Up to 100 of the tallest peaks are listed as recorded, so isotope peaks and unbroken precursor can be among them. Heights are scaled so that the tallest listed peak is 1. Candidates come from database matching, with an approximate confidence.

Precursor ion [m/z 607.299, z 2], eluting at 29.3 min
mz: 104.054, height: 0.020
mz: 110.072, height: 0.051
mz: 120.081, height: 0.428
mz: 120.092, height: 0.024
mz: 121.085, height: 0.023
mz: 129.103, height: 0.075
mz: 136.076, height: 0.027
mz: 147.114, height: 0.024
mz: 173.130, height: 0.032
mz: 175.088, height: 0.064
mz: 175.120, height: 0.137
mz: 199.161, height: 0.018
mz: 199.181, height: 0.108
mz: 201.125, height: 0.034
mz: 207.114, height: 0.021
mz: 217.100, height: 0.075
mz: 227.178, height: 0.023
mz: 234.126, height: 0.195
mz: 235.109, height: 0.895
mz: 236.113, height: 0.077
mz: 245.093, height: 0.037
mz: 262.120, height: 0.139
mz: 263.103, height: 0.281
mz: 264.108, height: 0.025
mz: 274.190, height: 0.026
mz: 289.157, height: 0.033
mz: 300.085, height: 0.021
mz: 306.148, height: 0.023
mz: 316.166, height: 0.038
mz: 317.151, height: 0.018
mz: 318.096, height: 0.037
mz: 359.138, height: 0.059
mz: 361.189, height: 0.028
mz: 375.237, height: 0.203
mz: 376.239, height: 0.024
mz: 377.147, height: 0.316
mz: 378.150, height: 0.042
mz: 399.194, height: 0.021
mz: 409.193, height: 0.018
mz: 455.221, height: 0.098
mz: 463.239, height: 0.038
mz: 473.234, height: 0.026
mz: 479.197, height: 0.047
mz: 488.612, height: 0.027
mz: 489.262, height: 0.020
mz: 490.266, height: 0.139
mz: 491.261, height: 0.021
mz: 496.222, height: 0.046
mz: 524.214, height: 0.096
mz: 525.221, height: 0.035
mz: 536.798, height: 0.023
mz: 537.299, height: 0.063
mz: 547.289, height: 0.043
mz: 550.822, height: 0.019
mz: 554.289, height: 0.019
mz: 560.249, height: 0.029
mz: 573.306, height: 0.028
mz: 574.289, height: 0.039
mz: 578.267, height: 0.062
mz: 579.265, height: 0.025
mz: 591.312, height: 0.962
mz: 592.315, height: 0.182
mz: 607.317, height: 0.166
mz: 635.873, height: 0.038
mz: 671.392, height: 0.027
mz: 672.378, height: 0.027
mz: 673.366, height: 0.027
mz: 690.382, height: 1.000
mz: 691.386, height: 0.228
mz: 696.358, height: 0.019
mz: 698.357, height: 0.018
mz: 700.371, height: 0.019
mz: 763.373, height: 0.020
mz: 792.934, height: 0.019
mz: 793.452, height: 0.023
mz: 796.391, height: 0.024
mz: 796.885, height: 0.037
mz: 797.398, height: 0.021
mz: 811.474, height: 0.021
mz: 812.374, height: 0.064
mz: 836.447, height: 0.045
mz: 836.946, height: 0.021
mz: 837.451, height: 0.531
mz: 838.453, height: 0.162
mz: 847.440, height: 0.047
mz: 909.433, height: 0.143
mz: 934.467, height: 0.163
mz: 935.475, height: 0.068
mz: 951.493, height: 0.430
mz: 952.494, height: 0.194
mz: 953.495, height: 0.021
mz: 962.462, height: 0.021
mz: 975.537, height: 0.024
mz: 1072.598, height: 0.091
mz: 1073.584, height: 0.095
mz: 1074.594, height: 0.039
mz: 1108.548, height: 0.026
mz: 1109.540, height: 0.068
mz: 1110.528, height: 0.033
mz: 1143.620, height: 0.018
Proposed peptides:
1. DFNFVTDTVR	0.99
Monoisotopic mass: 1212.5775 Da | Explained intensity: 75% | Backbone bonds with an ion: 8 of 9 | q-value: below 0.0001 | Protein match: NAD dependent epimerase/dehydratase, LLPSF_EDH_00030 family (DEACI_2051, A0A8S0Y0I8) | Precursor neutral mass: 1212.583 Da | Order not fixed by the main ion series: D1-F2
Annotation: 120.081 [imm. F], 121.085 [imm. F 13C], 173.130 [internal VT-CO], 175.120 [y1], 201.125 [internal VT], 234.126 [internal FN-CO], 235.109 [a2], 236.113 [a2 13C], 245.093 [b2-H2O], 262.120 [internal FN], 263.103 [b2], 264.108 [b2 13C], 274.190 [y2], 359.138 [b3-H2O], 361.189 [internal NFV], 375.237 [y3], 376.239 [y3 13C], 377.147 [b3], 378.150 [b3 13C], 473.234 [y4-NH3], 490.266 [y4], 496.222 [a4], 524.214 [b4], 525.221 [b4 13C], 573.306 [y5-H2O], 574.289 [y5-NH3], 591.312 [y5], 592.315 [y5 13C], 690.382 [y6], 691.386 [y6 13C], 837.451 [y7], 838.453 [y7 13C], 934.467 [y8-NH3], 935.475 [y8-NH3 13C], 951.493 [y8], 952.494 [y8 13C], 953.495 [y8 13C2]

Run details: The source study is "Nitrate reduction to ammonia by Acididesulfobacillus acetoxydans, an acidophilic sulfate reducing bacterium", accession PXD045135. The sample originates from Acididesulfobacillus acetoxydans. Recorded for this sample: strain: DSM 29876; material: cells; medium: anoxic basal medium with glycerol and yeast extract; time: mid-exponential phase; treatment: nitrate as electron acceptor (20 mM nitrate). Protein digestion was performed with trypsin. Fragmentation was carried out by HCD, with Orbitrap Exploris 480 as the instrument.